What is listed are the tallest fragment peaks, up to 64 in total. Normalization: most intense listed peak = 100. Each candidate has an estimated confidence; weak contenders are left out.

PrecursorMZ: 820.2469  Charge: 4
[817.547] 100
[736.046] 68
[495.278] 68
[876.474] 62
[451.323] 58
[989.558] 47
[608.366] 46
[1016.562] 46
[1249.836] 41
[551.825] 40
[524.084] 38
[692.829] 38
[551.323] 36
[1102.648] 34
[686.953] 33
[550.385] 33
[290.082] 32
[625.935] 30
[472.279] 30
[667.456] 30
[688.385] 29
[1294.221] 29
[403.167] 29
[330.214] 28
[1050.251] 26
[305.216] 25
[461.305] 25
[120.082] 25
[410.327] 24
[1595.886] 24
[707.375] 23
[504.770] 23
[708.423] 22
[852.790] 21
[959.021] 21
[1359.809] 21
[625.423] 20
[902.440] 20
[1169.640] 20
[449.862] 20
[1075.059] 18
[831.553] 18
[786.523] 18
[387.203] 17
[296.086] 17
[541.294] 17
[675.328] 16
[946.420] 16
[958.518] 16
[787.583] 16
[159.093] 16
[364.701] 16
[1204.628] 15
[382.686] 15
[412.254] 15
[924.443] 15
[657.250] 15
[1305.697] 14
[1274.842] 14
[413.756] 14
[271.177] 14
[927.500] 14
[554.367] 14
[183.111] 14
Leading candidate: [TMTpro]-TGLENGILLC[Carbamidomethyl]ELLNAIK[TMTpro]PGLVK[TMTpro]
Match probability: 0.90
Molecular formula: C130[13C]21H260N30[15N]6O40S; Calculated mass: 3276.9665 Da; Precursor error: -2.4 ppm; Backbone bonds with an ion: 8 of 21; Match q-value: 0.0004; Protein: LIM and calponin homology domains-containing protein 1 (LIMCH1, Q9UPQ0); Protein's organism: Homo sapiens; Measured neutral mass: 3276.958 Da
Peak assignments:
- 817.547: y5
- 876.474: b6
- 451.323: y1
- 989.558: b7
- 1249.836: y6
- 1102.648: b8
- 550.385: y2
- 403.167: int(LC[Carbamidomethyl]E)
- 305.216: cleaved tag
- 625.423: y6^2
- 387.203: int(LLC[Carbamidomethyl])
- 412.254: int(LLNA)
- 554.367: y10^3

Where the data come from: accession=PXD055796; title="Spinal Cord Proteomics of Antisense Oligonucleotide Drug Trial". Biological source: Homo sapiens. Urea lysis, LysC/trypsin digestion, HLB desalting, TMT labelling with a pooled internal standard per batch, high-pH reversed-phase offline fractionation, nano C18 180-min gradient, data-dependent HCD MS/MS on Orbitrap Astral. Sample details: run type: fraction series; material: spinal cord tissue; extract: high-pH reversed-phase peptide fraction; fraction: 62. The protease used was trypsin. MS instrument: Orbitrap Astral | fragmentation: HCD.